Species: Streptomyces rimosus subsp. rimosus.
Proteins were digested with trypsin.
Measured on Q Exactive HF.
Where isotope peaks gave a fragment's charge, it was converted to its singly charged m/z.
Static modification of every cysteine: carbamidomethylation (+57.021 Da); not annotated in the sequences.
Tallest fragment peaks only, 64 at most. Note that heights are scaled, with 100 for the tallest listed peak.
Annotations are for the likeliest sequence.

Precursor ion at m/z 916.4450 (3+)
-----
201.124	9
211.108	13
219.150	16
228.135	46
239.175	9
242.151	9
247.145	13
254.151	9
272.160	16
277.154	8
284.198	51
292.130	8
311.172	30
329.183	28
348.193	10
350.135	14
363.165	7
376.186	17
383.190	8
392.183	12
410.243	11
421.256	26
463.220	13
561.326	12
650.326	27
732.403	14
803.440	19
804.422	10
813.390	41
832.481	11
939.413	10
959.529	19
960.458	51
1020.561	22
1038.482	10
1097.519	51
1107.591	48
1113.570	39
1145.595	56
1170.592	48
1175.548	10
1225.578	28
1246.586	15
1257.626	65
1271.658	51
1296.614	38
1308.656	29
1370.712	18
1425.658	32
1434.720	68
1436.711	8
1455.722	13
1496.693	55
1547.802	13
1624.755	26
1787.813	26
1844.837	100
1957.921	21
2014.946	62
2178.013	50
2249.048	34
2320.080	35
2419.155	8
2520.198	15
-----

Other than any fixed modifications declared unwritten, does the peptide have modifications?
No, nothing to report.

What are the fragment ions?
y3	421.26
y6	650.33
y7	813.39
y8	960.46
y9	1097.52
y10	1225.58
y11	1296.61
y12	1425.66
y13	1496.69
y14	1624.76
y15	1787.81
y16	1844.84
y17	1957.92
y18	2014.95
y19	2178.01
y20	2249.05
y21	2320.08
y22	2419.16
y23	2520.20
b2	228.14
b3	329.18
b2-NH3	211.11
b3-H2O	311.17
b4-H2O	410.24
int TV	201.12
int FV-CO	219.15
int VAA	242.15
int FV	247.15
int TVA-H2O	254.15
int TVA	272.16
int YQ	292.13
int YQA	363.17

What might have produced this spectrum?
VQTVAAYGIGYQAEAQHFYGGDFVR
P(correct): 0.99